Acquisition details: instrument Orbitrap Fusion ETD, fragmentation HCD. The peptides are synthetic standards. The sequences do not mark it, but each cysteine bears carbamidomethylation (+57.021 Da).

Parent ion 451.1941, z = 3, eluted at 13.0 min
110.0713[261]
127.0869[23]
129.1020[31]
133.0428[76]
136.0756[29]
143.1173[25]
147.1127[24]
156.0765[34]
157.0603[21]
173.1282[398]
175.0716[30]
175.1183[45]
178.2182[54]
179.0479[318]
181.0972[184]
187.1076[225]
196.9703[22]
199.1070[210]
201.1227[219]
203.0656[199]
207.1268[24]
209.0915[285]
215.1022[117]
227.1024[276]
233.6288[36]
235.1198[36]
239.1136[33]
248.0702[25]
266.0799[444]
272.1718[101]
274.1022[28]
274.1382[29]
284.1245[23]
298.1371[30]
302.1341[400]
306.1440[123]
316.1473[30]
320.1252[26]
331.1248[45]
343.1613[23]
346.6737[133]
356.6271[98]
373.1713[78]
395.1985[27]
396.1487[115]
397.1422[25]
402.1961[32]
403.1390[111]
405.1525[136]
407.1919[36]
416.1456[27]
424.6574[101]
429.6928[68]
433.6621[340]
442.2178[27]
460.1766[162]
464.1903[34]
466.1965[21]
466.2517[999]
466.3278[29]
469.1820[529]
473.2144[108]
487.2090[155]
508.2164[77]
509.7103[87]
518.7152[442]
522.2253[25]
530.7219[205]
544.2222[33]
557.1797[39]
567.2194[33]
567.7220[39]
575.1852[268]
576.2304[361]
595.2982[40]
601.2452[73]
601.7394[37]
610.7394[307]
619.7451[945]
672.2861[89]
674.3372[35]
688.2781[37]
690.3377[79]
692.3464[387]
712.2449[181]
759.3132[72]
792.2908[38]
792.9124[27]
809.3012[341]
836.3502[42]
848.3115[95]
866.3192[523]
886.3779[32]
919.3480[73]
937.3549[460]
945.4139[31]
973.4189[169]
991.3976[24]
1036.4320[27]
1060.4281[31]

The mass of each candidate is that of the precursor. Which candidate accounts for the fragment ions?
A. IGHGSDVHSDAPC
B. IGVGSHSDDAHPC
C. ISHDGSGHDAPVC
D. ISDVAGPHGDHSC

ISDVAGPHGDHSC, labeled D. b and y ions with a match: 4 for A, 2 for B, 5 for C and 18 for D.

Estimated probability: 99%
Labelled peaks:
imm(H): 110.0713
imm(C(cam)): 133.0428
a2: 173.1282
int. SD-CO: 175.0716
y1: 179.0479
int. DV-CO: 187.1076
b2: 201.1227
int. SD: 203.0656
int. PH-CO: 207.1268
int. DV: 215.1022
int. PH: 235.1198
y2-H2O: 248.0702
y2: 266.0799
int. SDV-H2O: 284.1245
b3-H2O: 298.1371
int. SDV: 302.1341
b3: 316.1473
int. DVAG: 343.1613
y6++: 356.6271
int. SDVA: 373.1713
y7-H2O++: 396.1487
int. GDHS: 397.1422
y3: 403.1390
y7++: 405.1525
y8-H2O++: 424.6574
y8++: 433.6621
y9-H2O++: 460.1766
y9++: 469.1820
y10-H2O++: 509.7103
y10++: 518.7152
int. PHGDH: 544.2222
y5-H2O: 557.1797
y11-H2O++: 567.2194
y11-H2O++ isotope: 567.7220
y5: 575.1852
y11++: 576.2304
y12-H2O++: 610.7394
y12++: 619.7451
y6: 712.2449
y7: 809.3012
y8-H2O: 848.3115
y8: 866.3192
y9-H2O: 919.3480
y9: 937.3549
y10: 1036.4320